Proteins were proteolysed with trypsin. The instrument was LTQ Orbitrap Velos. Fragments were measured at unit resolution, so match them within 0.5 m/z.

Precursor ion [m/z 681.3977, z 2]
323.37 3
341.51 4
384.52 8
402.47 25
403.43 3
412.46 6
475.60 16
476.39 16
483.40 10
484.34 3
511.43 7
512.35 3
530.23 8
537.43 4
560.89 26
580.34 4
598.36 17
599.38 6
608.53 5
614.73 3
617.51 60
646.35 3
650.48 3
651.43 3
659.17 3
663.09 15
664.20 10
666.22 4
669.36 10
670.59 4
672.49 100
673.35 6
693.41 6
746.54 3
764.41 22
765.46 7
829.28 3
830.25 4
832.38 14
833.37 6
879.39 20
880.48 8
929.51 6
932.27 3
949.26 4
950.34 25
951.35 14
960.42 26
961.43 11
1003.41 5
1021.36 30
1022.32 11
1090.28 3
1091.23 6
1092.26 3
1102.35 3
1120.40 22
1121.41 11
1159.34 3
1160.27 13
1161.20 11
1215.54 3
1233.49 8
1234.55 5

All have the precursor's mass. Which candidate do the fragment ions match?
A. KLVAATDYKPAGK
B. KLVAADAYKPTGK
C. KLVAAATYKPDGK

Option: B; peptide: KLVAADAYKPTGK.

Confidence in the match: high, 90%
Fragment assignments:
ion	m/z
p-H2O²⁺	672.49
y12²⁺	617.51
y10	1021.36
b9	960.42
y11²⁺	560.89
y9	950.34
y7	764.41
y11	1120.40
y8	879.39
b6	598.36
y9²⁺	475.60
b8	832.38
y9 13C	951.35
b9 13C	961.43
y11 13C	1121.41
y10 13C	1022.32
b7	669.36
b5	483.40
y12	1233.49
y8 13C	880.48
y5	530.23
y7 13C	765.46
y10²⁺	511.43
y6	693.41
b6 13C	599.38
b8 13C	833.37
y10-H2O	1003.41
y12 13C	1234.55
b6-H2O	580.34
b3-H2O	323.37
b5 13C	484.34